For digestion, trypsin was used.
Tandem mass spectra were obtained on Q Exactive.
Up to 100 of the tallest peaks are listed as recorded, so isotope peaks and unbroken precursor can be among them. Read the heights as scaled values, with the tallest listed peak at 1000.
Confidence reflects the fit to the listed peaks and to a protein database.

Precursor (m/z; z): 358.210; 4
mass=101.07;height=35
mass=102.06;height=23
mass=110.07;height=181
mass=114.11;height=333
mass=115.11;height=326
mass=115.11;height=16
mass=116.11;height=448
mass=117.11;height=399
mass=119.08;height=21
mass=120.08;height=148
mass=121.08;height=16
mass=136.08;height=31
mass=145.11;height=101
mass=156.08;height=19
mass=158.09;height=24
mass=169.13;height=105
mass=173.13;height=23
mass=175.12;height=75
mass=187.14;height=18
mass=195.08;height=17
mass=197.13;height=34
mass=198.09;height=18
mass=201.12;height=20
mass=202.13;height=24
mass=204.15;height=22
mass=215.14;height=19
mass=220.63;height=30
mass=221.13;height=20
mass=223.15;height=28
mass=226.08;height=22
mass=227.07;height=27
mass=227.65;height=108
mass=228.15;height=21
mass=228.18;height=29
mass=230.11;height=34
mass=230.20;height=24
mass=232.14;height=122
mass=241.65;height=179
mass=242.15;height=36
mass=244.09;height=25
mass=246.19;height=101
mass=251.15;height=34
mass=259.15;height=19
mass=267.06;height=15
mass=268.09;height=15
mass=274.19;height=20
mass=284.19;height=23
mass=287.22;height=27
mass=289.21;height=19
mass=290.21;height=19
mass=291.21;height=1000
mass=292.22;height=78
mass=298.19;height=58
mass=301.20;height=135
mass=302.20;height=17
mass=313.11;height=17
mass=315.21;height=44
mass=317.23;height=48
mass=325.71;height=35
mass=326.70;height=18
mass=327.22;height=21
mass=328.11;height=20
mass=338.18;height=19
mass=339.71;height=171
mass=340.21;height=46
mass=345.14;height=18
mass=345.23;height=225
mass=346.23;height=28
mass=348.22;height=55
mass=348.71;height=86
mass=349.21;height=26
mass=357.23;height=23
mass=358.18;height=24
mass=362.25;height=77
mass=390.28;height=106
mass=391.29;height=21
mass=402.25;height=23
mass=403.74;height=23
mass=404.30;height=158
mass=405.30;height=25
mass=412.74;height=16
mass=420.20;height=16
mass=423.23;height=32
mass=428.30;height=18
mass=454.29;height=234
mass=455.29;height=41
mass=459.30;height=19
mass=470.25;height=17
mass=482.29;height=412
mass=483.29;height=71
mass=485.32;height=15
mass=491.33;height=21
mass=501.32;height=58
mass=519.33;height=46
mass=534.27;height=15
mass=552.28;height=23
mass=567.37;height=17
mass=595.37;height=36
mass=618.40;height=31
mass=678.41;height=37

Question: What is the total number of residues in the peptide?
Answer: Residue count: 10.

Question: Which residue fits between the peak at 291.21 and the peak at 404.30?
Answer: Delta = 113.09; match: leucine or isoleucine (L/I) (residue mass 113.08).

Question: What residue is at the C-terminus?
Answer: Lysine (K).

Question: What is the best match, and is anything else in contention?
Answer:
  (+144.10)-SIHLTQDSLK(+144.10), 99%

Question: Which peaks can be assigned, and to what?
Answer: 291.21 y(1) | 116.11 tag reporter | 482.29 b(3) | 117.11 tag reporter | 114.11 tag reporter | 115.11 tag reporter | 454.29 a(3) | 345.23 b(2) | 110.07 imm. H | 241.65 b(3)^2 | 339.71 b(5)-H2O^2 | 404.30 y(2) | 232.14 b(1) | 145.11 tag ion | 348.71 b(5)^2 | 292.22 y(1) isotope | 483.29 b(3) isotope | 298.19 b(4)^2 | 317.23 a(2) | 340.21 b(5)-H2O^2 isotope | 455.29 a(3) isotope | 678.41 b(5)-H2O | 242.15 b(3)^2 isotope | 595.37 b(4) | 101.07 imm. Q | 230.11 internal TQ | 251.15 internal IH | 197.13 internal LT-H2O | 223.15 internal IH-CO | 346.23 b(2) isotope | 349.21 b(5)^2 isotope | 244.09 internal QD | 405.30 y(2) isotope | 173.13 internal SL-CO | 403.74 b(6)-H2O^2 | 204.15 a(1) | 327.22 b(2)-H2O | 491.33 y(3) | 201.12 internal SL | 274.19 y(1)-NH3 | 215.14 internal LT | 187.14 internal LT-CO | 345.14 internal TQD | 470.25 b(7)^2 | 567.37 a(4) | 412.74 b(6)^2 | 115.11 tag reporter

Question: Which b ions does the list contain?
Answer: b1, b2, b3, b4, b5, b6 and b7.